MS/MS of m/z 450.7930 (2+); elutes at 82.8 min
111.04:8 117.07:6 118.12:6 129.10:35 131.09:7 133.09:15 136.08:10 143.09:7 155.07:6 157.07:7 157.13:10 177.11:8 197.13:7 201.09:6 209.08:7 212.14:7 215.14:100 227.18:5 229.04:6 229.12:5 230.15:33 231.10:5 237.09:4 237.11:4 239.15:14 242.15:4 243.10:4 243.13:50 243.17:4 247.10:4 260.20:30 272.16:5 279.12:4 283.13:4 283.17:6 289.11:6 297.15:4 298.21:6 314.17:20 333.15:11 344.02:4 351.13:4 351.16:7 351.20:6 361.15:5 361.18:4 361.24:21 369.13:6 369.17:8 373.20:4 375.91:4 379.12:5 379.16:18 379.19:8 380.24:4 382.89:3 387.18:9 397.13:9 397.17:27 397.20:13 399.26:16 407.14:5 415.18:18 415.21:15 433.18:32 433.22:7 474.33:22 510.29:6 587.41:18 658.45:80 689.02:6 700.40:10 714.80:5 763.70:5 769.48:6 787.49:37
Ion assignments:
ion	m/z
y2	260.20
y3	361.24
y4	474.33
y5	587.41
y6	658.45
y7	787.49
b2	243.13
b3	314.17
b7	769.48
y2-NH3	243.17
a2	215.14
internal-EA	201.09
internal-TK-H2O	212.14
internal-IL	227.18
internal-TK	230.15
internal-AIL	298.21
internal-AILT	399.26
Suggested sequence: LEAILTKI, 99%
Elemental formula: C42H77N9O12; Calculated monoisotopic mass: 899.5692 Da; Explained intensity: 49%; Bond coverage: 7 of 7; Taxon: Homo sapiens; Observed mass: 899.571 Da; Order not fixed by the main ion series: none

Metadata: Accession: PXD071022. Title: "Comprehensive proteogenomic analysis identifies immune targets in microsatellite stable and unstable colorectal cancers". The biological source of the sample is Homo sapiens. Experimental condition: material: primary tumor tissue (large intestine); clinical group: mucinous adenocarcinoma; extract: HLA class I peptides (W6/32 immunoprecipitation). No protease digestion was performed before the peptides were measured. Note that the instrument was Orbitrap Ascend.